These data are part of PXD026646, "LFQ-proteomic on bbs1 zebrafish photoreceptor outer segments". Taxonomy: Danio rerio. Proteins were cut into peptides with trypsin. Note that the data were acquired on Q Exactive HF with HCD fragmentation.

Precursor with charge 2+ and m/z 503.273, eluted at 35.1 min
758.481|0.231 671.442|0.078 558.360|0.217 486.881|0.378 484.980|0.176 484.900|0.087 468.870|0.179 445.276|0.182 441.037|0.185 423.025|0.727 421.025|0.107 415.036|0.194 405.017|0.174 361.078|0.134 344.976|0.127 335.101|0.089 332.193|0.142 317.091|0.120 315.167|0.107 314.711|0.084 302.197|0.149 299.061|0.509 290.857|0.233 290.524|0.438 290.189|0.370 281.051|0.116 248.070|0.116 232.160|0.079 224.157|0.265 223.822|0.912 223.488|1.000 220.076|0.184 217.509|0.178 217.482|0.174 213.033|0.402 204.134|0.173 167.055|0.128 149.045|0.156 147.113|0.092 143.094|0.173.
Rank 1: C[+57.0215]SSILIQGK (prob. 99%)
Bond coverage: 7 of 8; Protein's organism: Danio rerio; Measured neutral mass: 1004.531 Da; Residues the ladder does not order: C1-S2
Labelled peaks: 147.113 (y1), 204.134 (y2), 220.076 (a2), 248.070 (b2), 315.167 (y3-NH3), 317.091 (b3-H2O), 332.193 (y3), 335.101 (b3), 445.276 (y4), 558.360 (y5), 671.442 (y6), 758.481 (y7)